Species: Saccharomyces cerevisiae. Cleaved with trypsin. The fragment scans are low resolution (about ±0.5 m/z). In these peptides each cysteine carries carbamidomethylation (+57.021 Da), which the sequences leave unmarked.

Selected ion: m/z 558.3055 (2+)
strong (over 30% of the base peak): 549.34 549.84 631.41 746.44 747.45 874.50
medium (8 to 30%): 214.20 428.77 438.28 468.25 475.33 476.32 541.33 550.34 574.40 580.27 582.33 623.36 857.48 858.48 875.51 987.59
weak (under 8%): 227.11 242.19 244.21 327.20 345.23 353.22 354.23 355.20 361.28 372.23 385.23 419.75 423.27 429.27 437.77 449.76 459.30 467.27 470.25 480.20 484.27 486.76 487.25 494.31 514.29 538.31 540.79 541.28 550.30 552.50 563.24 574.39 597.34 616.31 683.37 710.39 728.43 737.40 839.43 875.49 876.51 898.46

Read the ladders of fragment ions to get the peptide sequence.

The neutral mass of the precursor (m/z 558.3055, 2+) is 1114.596 Da.

The y series goes from the C-terminus, and its starting value is water plus a proton (19.018):
y(n) 361.28: +342.26 = a gap (could be R + W, in either order)
y(n) 475.33: +114.05 = N
y(n) 574.40: +99.07 = V
y(n) 631.41: +57.01 = G
y(n) 746.44: +115.03 = D
y(n) 874.50: +128.06 = K/Q
y(n) 987.59: +113.09 = L/I
Subtract the last y ion from the whole peptide (MH+): 128.01 = K/Q

Combined: (K/Q)L(K/Q)DGVN{342.26}. These steps give only the mass of each gap. Any L could be I.

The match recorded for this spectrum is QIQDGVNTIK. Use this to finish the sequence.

342.26: TIK, 342.227 by calculation
Its calculated mass is 1114.598 Da, and the precursor gives 1114.596.

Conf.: very high
Fragment annotation: 549.34: p-H2O^2, 746.44: y7, 874.50: y8, 631.41: y6, 747.45: y7 isotope, 475.33: y4, 428.77: y8-H2O^2, 857.48: y8-NH3, 214.20: a2, 468.25: b4-NH3, 574.40: y5, 987.59: y9, 623.36: b6-H2O, 353.22: b3-NH3, 467.27: b4-H2O, 728.43: y7-H2O, 875.49: y8 isotope, 514.29: a5, 361.28: y3, 839.43: b8-NH3, 494.31: y9^2, 737.40: b7-H2O, 437.77: y8^2